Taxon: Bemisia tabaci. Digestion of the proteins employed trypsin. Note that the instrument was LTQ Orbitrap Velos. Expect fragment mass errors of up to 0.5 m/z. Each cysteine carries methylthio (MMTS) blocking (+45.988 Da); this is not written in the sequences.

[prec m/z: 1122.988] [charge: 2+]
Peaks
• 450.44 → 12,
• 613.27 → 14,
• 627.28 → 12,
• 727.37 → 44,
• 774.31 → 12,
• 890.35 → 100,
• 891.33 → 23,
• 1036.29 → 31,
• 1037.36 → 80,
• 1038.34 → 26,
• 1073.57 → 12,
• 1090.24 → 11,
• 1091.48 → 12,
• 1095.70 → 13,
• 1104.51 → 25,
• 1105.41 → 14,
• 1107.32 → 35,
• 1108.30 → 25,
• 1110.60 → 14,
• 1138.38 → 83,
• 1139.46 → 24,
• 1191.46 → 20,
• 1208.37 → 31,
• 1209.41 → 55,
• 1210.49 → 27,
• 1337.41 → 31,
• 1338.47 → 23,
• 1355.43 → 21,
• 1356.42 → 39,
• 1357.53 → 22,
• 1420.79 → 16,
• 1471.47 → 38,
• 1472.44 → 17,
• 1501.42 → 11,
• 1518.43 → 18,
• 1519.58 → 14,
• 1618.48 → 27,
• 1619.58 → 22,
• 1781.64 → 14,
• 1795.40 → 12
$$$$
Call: GDYQYFDFATFYNYFQR (0.99)
PTMs: none
Molecular formula: C109H133N23O30
Calculated mass: 2243.9589 Da
Backbone bonds with an ion: 10 of 16
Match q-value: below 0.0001
Neutral mass: 2243.961 Da
Peak labels: {"y6": 890.35, "y8": 1138.38, "y7": 1037.36, "y9": 1209.41, "y5": 727.37, "y10": 1356.42, "y11": 1471.47, "b9": 1107.32, "b8": 1036.29, "b10": 1208.37, "b11-18": 1337.41, "y12": 1618.48, "y9 M+1": 1210.49, "y7 M+1": 1038.34, "b9 M+1": 1108.30, "y8 M+1": 1139.46, "b11-18 M+1": 1338.47, "y12 M+1": 1619.58, "y10 M+1": 1357.53, "b11": 1355.43, "y9-18": 1191.46, "b12": 1518.43, "y11 M+1": 1472.44, "y13": 1781.64, "y4": 613.27, "b12 M+1": 1519.58, "b6": 774.31, "b5": 627.28, "b12-17": 1501.42, "b9-17": 1090.24}